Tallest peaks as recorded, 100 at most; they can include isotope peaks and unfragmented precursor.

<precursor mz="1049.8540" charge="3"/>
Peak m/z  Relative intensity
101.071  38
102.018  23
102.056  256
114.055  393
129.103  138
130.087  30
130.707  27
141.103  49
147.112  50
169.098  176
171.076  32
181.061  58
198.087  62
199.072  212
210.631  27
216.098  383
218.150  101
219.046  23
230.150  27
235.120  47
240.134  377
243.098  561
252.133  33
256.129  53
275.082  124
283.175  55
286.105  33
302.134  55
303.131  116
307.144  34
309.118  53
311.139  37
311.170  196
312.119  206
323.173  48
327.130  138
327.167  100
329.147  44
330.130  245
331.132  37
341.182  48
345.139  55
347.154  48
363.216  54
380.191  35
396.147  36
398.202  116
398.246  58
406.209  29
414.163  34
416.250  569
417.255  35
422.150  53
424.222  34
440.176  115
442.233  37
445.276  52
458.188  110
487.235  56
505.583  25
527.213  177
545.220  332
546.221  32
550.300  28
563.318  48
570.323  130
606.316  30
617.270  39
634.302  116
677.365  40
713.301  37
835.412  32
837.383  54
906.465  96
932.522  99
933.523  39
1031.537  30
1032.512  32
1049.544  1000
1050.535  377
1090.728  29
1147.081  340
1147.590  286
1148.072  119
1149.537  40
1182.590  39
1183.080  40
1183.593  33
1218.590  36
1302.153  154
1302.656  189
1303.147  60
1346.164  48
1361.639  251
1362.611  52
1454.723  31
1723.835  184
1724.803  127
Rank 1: [Acetyl]-AESQSPAAAPAATTKPHKPDQDAFNENLAK [high]
Mods: acetylation on the N-terminus | Formula: C135H211N39O48 | Precursor mass error: +4.2 ppm | Share of listed intensity explained: 60% | Cleavages seen: 15 of 29 | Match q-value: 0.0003 | Protein: Nuclear segregation protein (NCU05304, Q7S8Z6) | Measured neutral mass: 3146.540 Da | Residues the ladder does not order: P6-A7, P10-K15, P16-K18, P19-D20, Q21-D22, A23-E26, N27-L28
Fragment annotation: 101.071 (Q immonium), 102.056 (E immonium), 114.055 (b1), 129.103 (y1-H2O), 130.087 (y1-NH3), 141.103 (PA-CO internal), 147.112 (y1), 169.098 (PA internal), 198.087 (SQ-H2O internal), 216.098 (SQ internal), 218.150 (y2), 230.150 (TK internal), 235.120 (PH internal), 240.134 (PAA internal), 243.098 (b2), 256.129 (SPA internal), 302.134 (a3), 303.131 (SQS internal), 311.170 (PAAA internal), 312.119 (b3-H2O), 327.130 (ESQ-H2O internal), 327.167 (SPAA internal), 330.130 (b3), 331.132 (b3 isotope), 341.182 (KPD internal), 345.139 (ESQ internal), 363.216 (KPH internal), 440.176 (b4-H2O), 445.276 (y4), 458.188 (b4), 527.213 (b5-H2O), 545.220 (b5), 546.221 (b5 isotope), 570.323 (PAATTK internal), 713.301 (b7), 837.383 (b9-H2O), 906.465 (y8), 1147.081 (y21(2+)), 1147.590 (y21(2+) isotope), 1149.537 (y10), 1182.590 (y22(2+)), 1302.153 (y25(2+)), 1302.656 (y25(2+) isotope), 1303.147 (y25(2+) 2nd isotope), 1361.639 (y12), 1723.835 (y15)

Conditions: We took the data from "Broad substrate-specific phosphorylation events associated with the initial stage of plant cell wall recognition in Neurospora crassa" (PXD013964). The biological material was derived from Neurospora crassa. Sample conditions: strain: FGSC 2489; genotype: wild type; medium: Vogel's salts, pre-grown on 2% sucrose; treatment: D-galacturonic acid + L-rhamnose; dose: 1 mM each; time: 2 minute. Proteins were digested with trypsin. Tandem mass spectra were obtained on Q Exactive.